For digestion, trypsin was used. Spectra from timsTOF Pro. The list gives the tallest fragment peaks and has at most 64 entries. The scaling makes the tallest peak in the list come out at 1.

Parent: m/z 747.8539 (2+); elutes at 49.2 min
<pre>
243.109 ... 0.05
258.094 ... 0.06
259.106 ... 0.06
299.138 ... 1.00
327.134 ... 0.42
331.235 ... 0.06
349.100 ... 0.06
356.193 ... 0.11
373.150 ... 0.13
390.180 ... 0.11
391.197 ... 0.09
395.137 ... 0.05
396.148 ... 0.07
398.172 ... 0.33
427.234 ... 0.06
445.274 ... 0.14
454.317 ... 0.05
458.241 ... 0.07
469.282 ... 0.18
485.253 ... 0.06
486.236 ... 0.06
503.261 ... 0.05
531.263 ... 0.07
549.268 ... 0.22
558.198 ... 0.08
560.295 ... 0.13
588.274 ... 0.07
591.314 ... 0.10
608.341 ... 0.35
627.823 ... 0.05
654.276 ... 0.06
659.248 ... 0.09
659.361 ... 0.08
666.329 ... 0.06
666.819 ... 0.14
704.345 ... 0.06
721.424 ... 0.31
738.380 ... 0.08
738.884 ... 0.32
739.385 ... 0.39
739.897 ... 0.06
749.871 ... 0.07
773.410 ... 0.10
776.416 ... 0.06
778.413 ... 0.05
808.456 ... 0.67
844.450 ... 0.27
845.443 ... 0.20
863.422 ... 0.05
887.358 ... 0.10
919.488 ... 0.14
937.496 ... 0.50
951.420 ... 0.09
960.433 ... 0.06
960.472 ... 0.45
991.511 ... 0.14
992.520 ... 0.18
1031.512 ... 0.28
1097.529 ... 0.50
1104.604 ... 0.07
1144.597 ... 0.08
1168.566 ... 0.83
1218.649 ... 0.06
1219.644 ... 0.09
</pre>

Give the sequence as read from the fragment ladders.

In neutral form, the 2+ precursor at m/z 747.8539 has a mass of 1493.693 Da.

The y ladder begins at 19.018 (water plus a proton) and is read from the C-terminus:
y ion 331.235: +312.217 = perhaps R + R
y ion 445.274: +114.039 = N
y ion 608.341: +163.067 = Y
y ion 721.424: +113.083 = L/I
y ion 808.456: +87.032 = S
y ion 937.496: +129.040 = E
y ion 1097.529: +160.033 = C(+57.02)
y ion 1168.566: +71.037 = A
The last y ion falls 326.13 short of MH+, which corresponds to perhaps Y + Y

Here is the b series, read from the N-terminus and starting from a proton (1.007):
b2 327.134: +326.127 = perhaps Y + Y
b3 398.172: +71.038 = A
b4 558.198: +160.026 = C(+57.02)
b ion 887.358: +329.160 = a gap, left open

So far the sequence reads [gap 326.127]AC[+57.0215]ESLYN[gap 312.217], with masses in place of the unread parts. L is written for L/I.

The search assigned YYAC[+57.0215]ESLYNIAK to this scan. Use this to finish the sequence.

326.127 = YY (calculated 326.127)
312.217 = IAK (calculated 312.216)
Whole peptide: calculated 1493.686 Da, measured 1493.693.

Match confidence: 0.99
Identified fragments: 299.138 [a2], 327.134 [b2], 331.235 [y3], 391.197 [internal LYN], 395.137 [internal YAC[+57.0215]], 398.172 [b3], 445.274 [y4], 549.268 [y9 2+], 558.198 [b4], 591.314 [y5-NH3], 608.341 [y5], 721.424 [y6], 808.456 [y7], 887.358 [b7], 919.488 [y8-H2O], 937.496 [y8], 1097.529 [y9], 1168.566 [y10]
Likely interfering peptide: QFNLFANVRPC[+57.0215]K/2 at m/z 747.39, with 390.180 [b3], 503.261 [b4], 560.295 [y4], 659.361 [y5], 773.410 [y6], 844.450 [y7], 991.511 [y8], 1104.604 [y9]